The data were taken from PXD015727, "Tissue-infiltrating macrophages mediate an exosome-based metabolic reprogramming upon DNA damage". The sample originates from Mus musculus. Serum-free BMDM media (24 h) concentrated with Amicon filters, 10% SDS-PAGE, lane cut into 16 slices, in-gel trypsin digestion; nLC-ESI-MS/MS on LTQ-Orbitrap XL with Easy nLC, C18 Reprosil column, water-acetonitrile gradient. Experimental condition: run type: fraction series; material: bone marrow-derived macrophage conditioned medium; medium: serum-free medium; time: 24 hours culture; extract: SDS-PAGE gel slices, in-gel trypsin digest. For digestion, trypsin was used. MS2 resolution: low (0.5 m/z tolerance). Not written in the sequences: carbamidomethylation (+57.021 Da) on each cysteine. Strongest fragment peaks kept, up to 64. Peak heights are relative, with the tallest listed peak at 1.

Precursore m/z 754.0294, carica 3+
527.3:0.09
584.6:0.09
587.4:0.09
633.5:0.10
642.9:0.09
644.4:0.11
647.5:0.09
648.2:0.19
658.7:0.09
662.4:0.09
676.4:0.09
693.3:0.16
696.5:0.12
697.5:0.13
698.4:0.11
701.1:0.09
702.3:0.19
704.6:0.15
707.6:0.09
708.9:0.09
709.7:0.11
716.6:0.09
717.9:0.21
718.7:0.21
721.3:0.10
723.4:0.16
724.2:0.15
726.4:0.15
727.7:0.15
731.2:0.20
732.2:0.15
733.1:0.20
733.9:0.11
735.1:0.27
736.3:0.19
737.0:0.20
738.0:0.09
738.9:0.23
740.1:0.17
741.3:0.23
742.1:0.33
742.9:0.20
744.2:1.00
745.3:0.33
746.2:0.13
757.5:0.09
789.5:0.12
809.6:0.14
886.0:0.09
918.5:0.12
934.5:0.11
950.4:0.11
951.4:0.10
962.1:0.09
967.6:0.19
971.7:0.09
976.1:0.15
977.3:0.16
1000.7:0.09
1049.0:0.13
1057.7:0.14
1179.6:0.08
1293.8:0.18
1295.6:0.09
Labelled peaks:
587.4: y4
702.3: y5 +D
977.3: y7 +FQ
1179.6: y9 +SD
647.5: y10(2+) +N
644.4: b6
757.5: b7 +I
967.6: b9 +PL
976.1: b17(2+)
1057.7: b18(2+) +Y
Likeliest peptide: GDTKLEIPLNSDFQDNYYK (firm, 99%)
Mods: none | Elemental formula: C101H150N24O35 | Theoretical neutral mass: 2259.0695 Da | Source protein: Macrophage colony-stimulating factor 1 receptor (Csf1r, P09581) | Order not fixed by the main ion series: G1-E6, P8-L9, S11-D12, F13-Q14, N16-Y17